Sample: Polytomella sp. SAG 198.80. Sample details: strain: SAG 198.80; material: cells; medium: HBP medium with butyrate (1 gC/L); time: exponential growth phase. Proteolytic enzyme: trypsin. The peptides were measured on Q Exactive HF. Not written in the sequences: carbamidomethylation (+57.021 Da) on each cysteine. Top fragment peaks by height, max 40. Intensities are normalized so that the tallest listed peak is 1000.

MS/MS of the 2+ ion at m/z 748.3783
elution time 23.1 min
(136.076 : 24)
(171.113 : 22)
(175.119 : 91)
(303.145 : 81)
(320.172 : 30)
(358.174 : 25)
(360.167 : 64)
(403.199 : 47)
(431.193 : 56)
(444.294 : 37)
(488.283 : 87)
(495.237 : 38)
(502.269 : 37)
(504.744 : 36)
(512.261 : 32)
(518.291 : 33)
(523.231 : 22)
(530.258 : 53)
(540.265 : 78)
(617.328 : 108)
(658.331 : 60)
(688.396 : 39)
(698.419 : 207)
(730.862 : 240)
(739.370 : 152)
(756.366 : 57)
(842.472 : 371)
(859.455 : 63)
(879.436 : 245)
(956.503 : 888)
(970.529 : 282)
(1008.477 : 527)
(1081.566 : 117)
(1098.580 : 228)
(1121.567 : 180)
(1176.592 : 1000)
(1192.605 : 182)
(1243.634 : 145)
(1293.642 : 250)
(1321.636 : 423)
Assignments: 136.08 is imm Y, 175.12 is y_1, 303.15 is b_2-NH3, 320.17 is b_2, 358.17 is y_3-NH3, 360.17 is b_3-NH3, 488.28 is y_4, 504.74 is b_8²⁺, 512.26 is a_4, 523.23 is b_4-NH3, 540.27 is b_4, 617.33 is y_5, 658.33 is y_11-NH3²⁺, 739.37 is p-H2O²⁺, 859.46 is y_7, 879.44 is b_7, 956.50 is y_8, 1008.48 is b_8, 1121.57 is b_9, 1176.59 is y_10, 1192.61 is b_10, 1293.64 is a_11, 1321.64 is b_11
ID: YRGYPIEEIAER - 0.99
Chemical formula: C67H102N18O21
Precursor mass error: -3.1 ppm
Explained intensity: 70%
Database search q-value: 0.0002
Precursor neutral mass: 1494.742 Da
Residues whose order the peaks leave open: Y1-R2, G3-Y4, I6-E7